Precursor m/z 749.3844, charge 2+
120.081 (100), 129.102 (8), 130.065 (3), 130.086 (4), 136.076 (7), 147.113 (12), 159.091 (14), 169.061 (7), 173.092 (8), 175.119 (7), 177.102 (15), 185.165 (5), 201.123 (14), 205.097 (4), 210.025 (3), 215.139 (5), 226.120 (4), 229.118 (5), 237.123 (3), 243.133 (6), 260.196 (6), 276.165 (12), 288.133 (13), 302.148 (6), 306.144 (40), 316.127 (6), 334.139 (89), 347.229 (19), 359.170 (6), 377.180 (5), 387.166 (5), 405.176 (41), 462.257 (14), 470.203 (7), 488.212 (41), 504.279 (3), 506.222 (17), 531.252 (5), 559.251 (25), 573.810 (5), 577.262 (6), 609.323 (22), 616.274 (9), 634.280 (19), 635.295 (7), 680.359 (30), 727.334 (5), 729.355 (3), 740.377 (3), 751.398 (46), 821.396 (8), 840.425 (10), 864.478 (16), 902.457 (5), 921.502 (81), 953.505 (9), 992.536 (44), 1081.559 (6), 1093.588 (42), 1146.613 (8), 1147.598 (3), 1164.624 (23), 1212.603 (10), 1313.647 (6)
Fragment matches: y1 +K = 147.113; y2 +L = 260.196; y3 +S = 347.229; y4 +D = 462.257; y5 +F = 609.323; y6 +A = 680.359; y7 +A = 751.398; y8 +L = 864.478; y9 +G = 921.502; y10 +A = 992.536; y11 +T = 1093.588; y12 +A = 1164.624; b3 +(+42.01)-SGF = 334.139; b4 +A = 405.176; b5 +T = 506.222; b6 +A = 577.262; b7 +G = 634.280; y1-H2O = 129.102; y1-NH3 = 130.086; y12-H2O = 1146.613; y12-NH3 = 1147.598; y12-H2O^2 = 573.810; b2-H2O = 169.061; b3-H2O = 316.127; b4-H2O = 387.166; b5-H2O = 488.212; b6-H2O = 559.251; b7-H2O = 616.274; b8-H2O = 729.355; a3 = 306.144; a4 = 377.180; precursor-H2O^2 = 740.377; internal AT = 173.092; internal GF-CO = 177.102; internal SL = 201.123; internal GF = 205.097; imm. F = 120.081
Call: (+42.01)-SGFATAGLAAFDSLK
Match confidence: firm
Mods: acetylation on the N-terminus
Molecular formula: C68H104N16O22
Monoisotopic mass: 1496.7511 Da
Share of listed intensity explained: 82%
Backbone bonds with an ion: 12 of 14
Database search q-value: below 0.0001
Organism: Nasonia vitripennis
Observed mass: 1496.754 Da

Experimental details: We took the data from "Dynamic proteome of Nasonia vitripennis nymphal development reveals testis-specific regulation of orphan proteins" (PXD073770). Material from Nasonia vitripennis was analysed. Digest: trypsin. Data were collected on Q Exactive HF.